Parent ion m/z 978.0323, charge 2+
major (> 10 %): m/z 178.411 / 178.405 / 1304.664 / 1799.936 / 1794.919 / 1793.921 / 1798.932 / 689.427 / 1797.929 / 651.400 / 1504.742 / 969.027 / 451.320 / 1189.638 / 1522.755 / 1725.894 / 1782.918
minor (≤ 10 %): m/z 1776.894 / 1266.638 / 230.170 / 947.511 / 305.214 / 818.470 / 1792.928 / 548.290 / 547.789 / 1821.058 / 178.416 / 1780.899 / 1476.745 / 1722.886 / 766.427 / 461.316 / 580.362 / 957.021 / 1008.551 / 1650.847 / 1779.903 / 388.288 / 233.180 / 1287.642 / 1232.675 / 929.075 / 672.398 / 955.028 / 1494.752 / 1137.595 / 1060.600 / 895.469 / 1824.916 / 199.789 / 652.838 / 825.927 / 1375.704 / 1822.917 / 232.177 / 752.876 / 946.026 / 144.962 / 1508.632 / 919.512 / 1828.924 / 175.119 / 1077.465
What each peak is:
y1+: 451.320
y2+: 580.362
y3+: 651.400
y4+: 766.427
y5+: 895.469
y6+: 1008.551
y7+: 1137.595
y8+: 1266.638
y10+: 1494.752
b1+: 461.316
b3+: 689.427
b4+: 818.470
b5+: 947.511
b6+: 1060.600
b7+: 1189.638
b8+: 1304.664
b8++: 652.838
b9+: 1375.704
b10+: 1504.742
b10++: 752.876
y10-H2O+: 1476.745
b3-NH3+: 672.398
b8-NH3+: 1287.642
a5+: 919.512
parent-H2O++: 969.027
tag ion: 305.214
Proposed sequence: (+304.21)-RLDEELEDAEK(+304.21)
Probability correct: 99%
Modifications: a TMTpro tag on the N-terminus and a TMTpro tag on K11 | Chemical formula: C71[13C]14H141N17[15N]4O30 | Calculated mass: 1954.0504 Da | Mass error: -0.2 ppm | Intensity explained: 34% | Source protein: 26S proteasome non-ATPase regulatory subunit 6 (PSMD6, Q15008) | Residues: 83-93 | Order not fixed by the main ion series: L2-D3

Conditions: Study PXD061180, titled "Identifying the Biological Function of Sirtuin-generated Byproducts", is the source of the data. Organism of origin: Homo sapiens. Sample conditions: strain: HCT116; material: cell lysate; extract: soluble fraction after 48-58 °C heat gradient; multiplexed treatments: water control, O-acetyl-ADP-ribose, ADP-ribose, nicotinamide, NAD, AMP (1 mM each). Proteolytic enzyme: trypsin. Instrument = Orbitrap Fusion Lumos; fragmentation = HCD.